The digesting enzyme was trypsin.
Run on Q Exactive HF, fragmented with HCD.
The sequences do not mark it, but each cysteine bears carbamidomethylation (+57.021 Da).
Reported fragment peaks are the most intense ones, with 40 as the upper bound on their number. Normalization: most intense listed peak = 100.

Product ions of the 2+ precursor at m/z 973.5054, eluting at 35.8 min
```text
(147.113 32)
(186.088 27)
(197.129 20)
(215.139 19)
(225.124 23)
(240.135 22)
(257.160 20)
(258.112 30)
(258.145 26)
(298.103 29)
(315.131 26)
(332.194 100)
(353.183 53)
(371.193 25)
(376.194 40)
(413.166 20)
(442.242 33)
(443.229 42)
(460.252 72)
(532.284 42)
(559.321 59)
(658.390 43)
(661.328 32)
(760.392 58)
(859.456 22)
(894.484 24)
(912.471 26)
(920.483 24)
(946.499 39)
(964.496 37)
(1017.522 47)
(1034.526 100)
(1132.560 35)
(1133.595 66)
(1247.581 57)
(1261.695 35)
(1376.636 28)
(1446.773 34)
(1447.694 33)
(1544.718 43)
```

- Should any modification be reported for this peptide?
  Nope.

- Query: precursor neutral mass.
  Mass (neutral) 1944.996 Da, computed as (m/z − 1.00728) × 2.

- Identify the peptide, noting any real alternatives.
  * ELQEGQKVNFDVVQGQK (99%)

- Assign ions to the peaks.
  * 147.11 = y1
* 186.09 = internal GQ
* 215.14 = a2
* 225.12 = b2-H2O
* 257.16 = y2-H2O
* 258.15 = y2-NH3
* 315.13 = internal QEG
* 332.19 = y3
* 353.18 = b3-H2O
* 371.19 = b3
* 442.24 = y4-H2O
* 443.23 = y4-NH3
* 460.25 = y4
* 559.32 = y5
* 658.39 = y6
* 920.48 = y8
* 964.50 = precursor-H2O²⁺
* 1034.53 = y9
* 1133.60 = y10
* 1261.70 = y11
* 1446.77 = y13